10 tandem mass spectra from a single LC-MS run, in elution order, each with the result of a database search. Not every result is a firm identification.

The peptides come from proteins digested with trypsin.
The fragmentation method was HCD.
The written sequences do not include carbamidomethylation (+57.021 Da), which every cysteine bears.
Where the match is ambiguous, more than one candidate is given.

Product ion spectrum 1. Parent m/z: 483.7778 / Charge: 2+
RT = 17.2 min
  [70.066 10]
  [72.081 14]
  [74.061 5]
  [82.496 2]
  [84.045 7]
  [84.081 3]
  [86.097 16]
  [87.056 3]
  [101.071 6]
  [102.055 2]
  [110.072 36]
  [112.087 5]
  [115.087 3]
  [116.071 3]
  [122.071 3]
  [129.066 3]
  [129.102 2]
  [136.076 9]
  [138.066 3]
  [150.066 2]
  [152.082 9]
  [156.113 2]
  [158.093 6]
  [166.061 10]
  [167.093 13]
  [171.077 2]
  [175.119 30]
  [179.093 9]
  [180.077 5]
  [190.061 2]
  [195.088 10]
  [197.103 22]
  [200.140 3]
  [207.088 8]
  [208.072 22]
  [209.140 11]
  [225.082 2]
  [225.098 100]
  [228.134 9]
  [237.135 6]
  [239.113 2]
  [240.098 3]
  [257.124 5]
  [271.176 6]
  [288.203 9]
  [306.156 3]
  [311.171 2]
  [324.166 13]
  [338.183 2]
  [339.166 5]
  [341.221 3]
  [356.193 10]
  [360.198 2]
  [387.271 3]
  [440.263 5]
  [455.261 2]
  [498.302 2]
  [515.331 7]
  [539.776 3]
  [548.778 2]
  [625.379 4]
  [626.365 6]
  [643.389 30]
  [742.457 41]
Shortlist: {"SHQNLVIR": "70%"}
Annotated peaks: {"y1": 175.119, "y2": 288.203, "y3": 387.271, "y6": 742.457, "y7++": 440.263, "b2": 225.098, "y1-NH3": 158.093, "y2-NH3": 271.176, "b2-H2O": 207.088, "a2": 197.103, "internal-NL-CO": 200.140, "internal-NL": 228.134, "internal-QNL": 356.193, "internal-QNLV": 455.261, "imm(V)": 72.081, "imm(Q-NH3)": 84.045, "imm(L/I)": 86.097, "imm(N)": 87.056, "imm(Q)": 101.071, "imm(H)": 110.072, "imm(R-NH3)": 112.087}

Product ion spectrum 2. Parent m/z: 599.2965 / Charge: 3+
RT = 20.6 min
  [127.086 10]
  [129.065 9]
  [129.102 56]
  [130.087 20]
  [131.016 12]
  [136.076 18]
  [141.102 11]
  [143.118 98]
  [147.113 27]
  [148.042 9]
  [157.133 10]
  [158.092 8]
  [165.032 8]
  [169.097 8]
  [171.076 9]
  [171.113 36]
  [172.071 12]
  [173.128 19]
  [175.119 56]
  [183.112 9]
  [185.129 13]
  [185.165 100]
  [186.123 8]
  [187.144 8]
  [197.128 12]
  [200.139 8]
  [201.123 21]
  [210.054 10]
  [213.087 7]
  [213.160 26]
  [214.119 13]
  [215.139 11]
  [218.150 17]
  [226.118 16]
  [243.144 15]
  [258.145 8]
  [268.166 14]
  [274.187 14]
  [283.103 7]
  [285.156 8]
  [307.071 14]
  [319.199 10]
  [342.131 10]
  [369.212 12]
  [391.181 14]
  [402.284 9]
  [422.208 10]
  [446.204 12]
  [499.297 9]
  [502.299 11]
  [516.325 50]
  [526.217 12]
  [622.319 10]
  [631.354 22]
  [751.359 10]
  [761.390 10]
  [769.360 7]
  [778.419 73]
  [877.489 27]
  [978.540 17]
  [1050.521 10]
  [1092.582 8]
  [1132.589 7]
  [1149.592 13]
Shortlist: unidentified

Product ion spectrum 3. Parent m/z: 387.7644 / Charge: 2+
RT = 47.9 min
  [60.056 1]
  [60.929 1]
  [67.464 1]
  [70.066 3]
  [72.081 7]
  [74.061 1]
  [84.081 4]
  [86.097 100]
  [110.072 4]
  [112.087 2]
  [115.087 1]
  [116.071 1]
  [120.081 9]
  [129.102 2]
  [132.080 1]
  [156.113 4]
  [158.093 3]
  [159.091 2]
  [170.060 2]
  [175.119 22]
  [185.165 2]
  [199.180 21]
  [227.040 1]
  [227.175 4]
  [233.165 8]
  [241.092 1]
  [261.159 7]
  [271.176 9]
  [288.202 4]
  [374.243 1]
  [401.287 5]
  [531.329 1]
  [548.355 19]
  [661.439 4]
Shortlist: unknown

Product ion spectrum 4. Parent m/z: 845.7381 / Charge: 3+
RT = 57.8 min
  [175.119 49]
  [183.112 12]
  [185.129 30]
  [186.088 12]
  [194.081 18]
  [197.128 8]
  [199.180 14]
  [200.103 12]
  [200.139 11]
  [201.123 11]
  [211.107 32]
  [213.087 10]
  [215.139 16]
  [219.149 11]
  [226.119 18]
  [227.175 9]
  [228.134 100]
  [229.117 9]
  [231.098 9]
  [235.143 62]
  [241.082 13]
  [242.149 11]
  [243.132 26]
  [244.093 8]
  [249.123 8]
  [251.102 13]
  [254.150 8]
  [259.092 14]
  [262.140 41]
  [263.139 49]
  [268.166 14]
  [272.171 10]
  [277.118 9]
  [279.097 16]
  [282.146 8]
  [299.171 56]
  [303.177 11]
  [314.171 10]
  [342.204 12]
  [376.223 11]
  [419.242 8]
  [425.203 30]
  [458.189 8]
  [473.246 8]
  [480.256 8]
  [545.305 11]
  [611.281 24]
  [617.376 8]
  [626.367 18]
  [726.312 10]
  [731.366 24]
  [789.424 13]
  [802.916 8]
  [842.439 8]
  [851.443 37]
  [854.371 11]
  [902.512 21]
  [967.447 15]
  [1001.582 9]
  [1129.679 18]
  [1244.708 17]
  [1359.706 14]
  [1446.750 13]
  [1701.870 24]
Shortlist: {"VQALEEANNDLENKIQDWYDK": "90%"}
Monoisotopic mass: 2534.1925 Da
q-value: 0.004
Annotated peaks: {"y2": 262.140, "y3": 425.203, "y4": 611.281, "y5": 726.312, "y6": 854.371, "y7": 967.447, "b2": 228.134, "b3": 299.171, "b2-NH3": 211.107, "b3-NH3": 282.146, "a2": 200.139, "internal-ALE": 314.171}

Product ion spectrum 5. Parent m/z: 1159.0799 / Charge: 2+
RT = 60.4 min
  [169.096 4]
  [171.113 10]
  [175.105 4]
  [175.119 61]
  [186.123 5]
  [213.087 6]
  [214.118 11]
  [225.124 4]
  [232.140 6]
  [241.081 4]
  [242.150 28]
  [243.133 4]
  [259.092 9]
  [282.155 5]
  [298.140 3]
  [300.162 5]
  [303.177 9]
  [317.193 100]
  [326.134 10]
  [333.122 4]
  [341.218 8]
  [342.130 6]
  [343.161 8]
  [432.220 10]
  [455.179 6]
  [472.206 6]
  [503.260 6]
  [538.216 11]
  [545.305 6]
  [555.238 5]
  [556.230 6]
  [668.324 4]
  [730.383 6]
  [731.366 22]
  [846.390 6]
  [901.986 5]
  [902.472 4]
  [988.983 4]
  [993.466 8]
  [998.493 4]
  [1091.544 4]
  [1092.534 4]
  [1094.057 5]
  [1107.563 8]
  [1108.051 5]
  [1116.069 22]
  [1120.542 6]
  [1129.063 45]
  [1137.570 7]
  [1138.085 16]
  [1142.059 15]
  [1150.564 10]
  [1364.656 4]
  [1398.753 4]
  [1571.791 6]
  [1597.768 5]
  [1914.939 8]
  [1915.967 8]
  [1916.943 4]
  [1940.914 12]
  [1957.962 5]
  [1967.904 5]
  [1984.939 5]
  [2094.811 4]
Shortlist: not identified

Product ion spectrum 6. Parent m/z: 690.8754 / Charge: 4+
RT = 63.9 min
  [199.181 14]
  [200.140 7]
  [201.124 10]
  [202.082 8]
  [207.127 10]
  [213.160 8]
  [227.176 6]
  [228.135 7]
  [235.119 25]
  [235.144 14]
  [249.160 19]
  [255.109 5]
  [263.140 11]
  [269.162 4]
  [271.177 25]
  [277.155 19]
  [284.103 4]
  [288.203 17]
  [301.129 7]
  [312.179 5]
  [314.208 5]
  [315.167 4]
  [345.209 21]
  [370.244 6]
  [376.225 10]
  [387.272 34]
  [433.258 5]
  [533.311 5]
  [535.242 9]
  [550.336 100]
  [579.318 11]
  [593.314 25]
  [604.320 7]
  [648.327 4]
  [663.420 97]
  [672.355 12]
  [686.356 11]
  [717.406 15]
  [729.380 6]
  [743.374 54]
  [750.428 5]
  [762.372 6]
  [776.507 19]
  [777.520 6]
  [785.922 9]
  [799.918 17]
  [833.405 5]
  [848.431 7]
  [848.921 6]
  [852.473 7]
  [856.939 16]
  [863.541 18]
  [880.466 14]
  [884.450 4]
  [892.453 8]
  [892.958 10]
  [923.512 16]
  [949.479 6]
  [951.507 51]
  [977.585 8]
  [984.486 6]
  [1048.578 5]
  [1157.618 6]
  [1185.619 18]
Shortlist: {"LYRNGIYAPHWNINANSLLYVIR": "99%"}
Monoisotopic mass: 2759.4660 Da
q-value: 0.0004
Annotated peaks: {"y2": 288.203, "y3": 387.272, "y4": 550.336, "y5": 663.420, "y6": 776.507, "y7": 863.541, "y8": 977.585, "b2": 277.155, "b3": 433.258, "b5": 604.320, "b6": 717.406, "b7": 880.466, "b8": 951.507, "b10": 1185.619, "b10++": 593.314, "b11++": 686.356, "b12++": 743.374, "b13++": 799.918, "b14++": 856.939, "b15++": 892.453, "b16++": 949.479, "y2-NH3": 271.177, "y3-NH3": 370.244, "y4-NH3": 533.311, "b14-NH3++": 848.431, "b17-NH3++": 984.486, "a2": 249.160, "a7": 852.473, "a8": 923.512, "a10": 1157.618, "internal-LL-CO": 199.181, "internal-NI-CO": 200.140, "internal-SL": 201.124, "internal-NS": 202.082, "internal-PH-CO": 207.127, "internal-VI": 213.160, "internal-LL": 227.176, "internal-NI": 228.135, "internal-PH": 235.119, "internal-YV-CO": 235.144, "internal-YV": 263.140, "internal-WN": 301.129, "internal-SLL": 314.208, "internal-NSL": 315.167, "internal-LYV": 376.225, "internal-PHWN": 535.242, "internal-PHWNI": 648.327, "internal-PHWNIN": 762.372, "b15++ iso1": 892.958}

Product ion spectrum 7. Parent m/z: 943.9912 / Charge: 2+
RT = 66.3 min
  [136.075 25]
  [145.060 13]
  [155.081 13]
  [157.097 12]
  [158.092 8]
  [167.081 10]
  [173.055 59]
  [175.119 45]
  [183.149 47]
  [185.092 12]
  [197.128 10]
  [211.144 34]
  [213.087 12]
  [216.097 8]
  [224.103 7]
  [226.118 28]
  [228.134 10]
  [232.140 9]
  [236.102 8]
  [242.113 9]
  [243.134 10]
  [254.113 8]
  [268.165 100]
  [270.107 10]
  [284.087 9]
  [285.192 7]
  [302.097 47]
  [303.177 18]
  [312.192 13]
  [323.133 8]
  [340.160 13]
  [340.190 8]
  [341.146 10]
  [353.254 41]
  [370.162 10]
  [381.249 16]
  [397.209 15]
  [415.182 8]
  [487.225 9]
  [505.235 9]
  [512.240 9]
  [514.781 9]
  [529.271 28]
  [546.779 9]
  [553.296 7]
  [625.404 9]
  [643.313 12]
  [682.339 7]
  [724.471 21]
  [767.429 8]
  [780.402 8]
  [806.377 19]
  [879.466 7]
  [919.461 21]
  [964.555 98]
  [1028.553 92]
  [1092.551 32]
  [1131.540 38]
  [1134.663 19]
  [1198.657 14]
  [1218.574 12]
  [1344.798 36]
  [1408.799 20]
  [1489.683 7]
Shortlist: {"GDELPLGIPQLM(ox)M(ox)ALTR": "90%"}
Monoisotopic mass: 1885.9642 Da
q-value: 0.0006
Annotated peaks: {"y1": 175.119, "y9": 1092.551, "y9++": 546.779, "b2": 173.055, "b3": 302.097, "b4": 415.182, "b7": 682.339, "y1-NH3": 158.092, "y9-CH4SO": 1028.553, "y9-CH4SO++": 514.781, "y11-CH4SO": 1198.657, "y13-CH4SO": 1408.799, "b3-H2O": 284.087, "a2": 145.060}

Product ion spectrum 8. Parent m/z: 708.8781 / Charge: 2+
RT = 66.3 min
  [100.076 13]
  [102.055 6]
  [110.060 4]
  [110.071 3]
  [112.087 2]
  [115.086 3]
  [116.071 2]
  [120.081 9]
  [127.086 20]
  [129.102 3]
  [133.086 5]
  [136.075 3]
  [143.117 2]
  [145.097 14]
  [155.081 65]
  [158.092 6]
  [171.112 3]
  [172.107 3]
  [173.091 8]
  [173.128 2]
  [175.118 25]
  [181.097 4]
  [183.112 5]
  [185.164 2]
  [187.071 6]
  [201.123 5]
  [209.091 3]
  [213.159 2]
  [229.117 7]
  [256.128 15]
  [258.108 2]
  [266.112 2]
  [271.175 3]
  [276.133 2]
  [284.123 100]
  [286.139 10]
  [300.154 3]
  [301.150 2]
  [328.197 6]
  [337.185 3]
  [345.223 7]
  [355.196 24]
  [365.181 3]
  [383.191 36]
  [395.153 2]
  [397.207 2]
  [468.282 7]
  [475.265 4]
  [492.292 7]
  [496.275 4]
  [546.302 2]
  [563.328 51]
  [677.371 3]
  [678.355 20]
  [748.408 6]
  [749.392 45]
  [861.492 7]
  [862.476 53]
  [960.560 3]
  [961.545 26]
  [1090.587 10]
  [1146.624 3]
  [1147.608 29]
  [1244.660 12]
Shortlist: no confident match

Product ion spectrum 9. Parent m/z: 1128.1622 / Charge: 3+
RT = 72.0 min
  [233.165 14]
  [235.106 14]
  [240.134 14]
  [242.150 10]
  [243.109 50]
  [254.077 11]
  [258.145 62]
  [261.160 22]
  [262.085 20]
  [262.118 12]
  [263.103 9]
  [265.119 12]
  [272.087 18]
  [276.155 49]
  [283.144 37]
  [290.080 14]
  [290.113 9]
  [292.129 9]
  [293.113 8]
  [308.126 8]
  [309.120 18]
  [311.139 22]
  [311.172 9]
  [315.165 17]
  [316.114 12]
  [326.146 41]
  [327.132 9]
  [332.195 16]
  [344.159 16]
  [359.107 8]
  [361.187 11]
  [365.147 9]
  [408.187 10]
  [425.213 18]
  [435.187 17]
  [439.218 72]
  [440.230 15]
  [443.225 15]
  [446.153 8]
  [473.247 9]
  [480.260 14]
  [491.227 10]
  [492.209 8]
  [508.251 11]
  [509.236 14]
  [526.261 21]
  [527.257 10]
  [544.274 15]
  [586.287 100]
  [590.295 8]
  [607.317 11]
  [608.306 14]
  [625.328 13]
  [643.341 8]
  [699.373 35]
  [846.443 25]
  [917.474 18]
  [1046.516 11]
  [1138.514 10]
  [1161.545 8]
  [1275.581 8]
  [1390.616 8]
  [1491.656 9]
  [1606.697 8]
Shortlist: unidentified

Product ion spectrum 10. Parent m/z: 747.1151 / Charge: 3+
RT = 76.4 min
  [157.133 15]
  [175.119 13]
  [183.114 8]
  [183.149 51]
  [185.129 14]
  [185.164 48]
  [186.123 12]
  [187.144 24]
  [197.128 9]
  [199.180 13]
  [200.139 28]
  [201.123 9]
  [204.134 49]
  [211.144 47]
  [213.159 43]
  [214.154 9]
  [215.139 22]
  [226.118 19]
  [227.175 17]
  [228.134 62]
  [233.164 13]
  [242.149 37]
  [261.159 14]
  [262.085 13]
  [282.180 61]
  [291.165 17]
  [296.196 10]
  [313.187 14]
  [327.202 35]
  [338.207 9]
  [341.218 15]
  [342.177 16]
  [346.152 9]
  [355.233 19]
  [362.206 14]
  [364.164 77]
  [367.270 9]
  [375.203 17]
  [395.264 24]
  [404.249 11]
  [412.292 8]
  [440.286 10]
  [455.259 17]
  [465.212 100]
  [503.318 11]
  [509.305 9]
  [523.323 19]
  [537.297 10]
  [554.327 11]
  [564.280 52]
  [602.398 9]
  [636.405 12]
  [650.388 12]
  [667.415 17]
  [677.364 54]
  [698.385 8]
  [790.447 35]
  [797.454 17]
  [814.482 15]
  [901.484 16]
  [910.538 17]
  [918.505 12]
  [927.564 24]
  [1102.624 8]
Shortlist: {"VLNLNIFLPLALQLLVTCGK": "99%"}
Monoisotopic mass: 2238.3174 Da
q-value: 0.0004
Annotated peaks: {"y2": 204.134, "y3": 364.164, "y4": 465.212, "y5": 564.280, "y6": 677.364, "y7": 790.447, "y8": 918.505, "y10": 1102.624, "b2": 213.159, "b3": 327.202, "b4": 440.286, "b5": 554.327, "b6": 667.415, "b7": 814.482, "b8": 927.564, "y2-H2O": 186.123, "y3-H2O": 346.152, "y8-NH3": 901.484, "b5-NH3": 537.297, "b6-NH3": 650.388, "b7-NH3": 797.454, "b8-NH3": 910.538, "a2": 185.164, "a4": 412.292, "internal-LA-CO": 157.133, "internal-VT-H2O": 183.114, "internal-LP-CO": 183.149, "internal-LA": 185.129, "internal-LL-CO": 199.180, "internal-LN-CO": 200.139, "internal-VT": 201.123, "internal-LP": 211.144, "internal-LQ-CO": 214.154, "internal-LL": 227.175, "internal-LN": 228.134, "internal-IF-CO": 233.164, "internal-LQ": 242.149, "internal-IF": 261.159, "internal-TC": 262.085, "internal-PLA": 282.180, "internal-ALQ": 313.187, "internal-LNL": 341.218, "internal-NLN": 342.177, "internal-LQL": 355.233, "internal-NIF": 375.203, "internal-LPLA": 395.264, "internal-LNLN": 455.259, "internal-PLALQ": 523.323, "internal-PLALQL": 636.405}